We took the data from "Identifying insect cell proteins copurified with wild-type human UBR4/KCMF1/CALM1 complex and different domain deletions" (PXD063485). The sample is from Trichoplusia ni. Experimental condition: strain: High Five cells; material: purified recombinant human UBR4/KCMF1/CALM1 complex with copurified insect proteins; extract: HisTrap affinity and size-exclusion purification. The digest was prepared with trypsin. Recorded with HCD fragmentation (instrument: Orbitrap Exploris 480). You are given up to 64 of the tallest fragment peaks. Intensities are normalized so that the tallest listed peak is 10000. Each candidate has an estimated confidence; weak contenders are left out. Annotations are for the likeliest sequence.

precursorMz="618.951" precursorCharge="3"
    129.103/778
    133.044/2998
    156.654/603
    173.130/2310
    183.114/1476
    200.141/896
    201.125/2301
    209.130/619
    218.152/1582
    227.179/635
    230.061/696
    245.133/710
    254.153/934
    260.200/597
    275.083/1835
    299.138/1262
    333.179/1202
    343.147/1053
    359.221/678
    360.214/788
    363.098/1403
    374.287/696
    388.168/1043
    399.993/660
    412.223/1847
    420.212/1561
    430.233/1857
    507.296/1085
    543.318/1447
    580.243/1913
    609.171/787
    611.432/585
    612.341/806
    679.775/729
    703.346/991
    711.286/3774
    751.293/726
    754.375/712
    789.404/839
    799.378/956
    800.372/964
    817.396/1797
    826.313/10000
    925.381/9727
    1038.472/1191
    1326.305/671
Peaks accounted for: y1-H2O 129.103 | C(cam) immonium 133.044 | a2 173.130 | b2-H2O 183.114 | y2-H2O 200.141 | b2 201.125 | y2 218.152 | b3-H2O 254.153 | internal C[Carbamidomethyl]N 275.083 | y3 333.179 | internal C[Carbamidomethyl]SD 363.098 | internal LC[Carbamidomethyl]N 388.168 | b5-H2O 412.223 | y4 420.212 | b5 430.233 | b6 543.318 | y5 580.243 | b7 703.346 | y6 711.286 | a8 789.404 | b8-H2O 799.378 | b8-NH3 800.372 | b8 817.396 | y7 826.313 | y8 925.381 | y9 1038.472
Peptide call: LSASALC[Carbamidomethyl]NIVDMC[Carbamidomethyl]SDAK, 99%
PTMs: carbamidomethylation on C7 and carbamidomethylation on C13 | Calculated mass: 1853.8322 Da | Source protein: Protein PTCD3 homolog, mitochondrial-like (LOC113508484, A0A7E5X4M0) | Position in protein: 562-578 | Protein's organism: Trichoplusia ni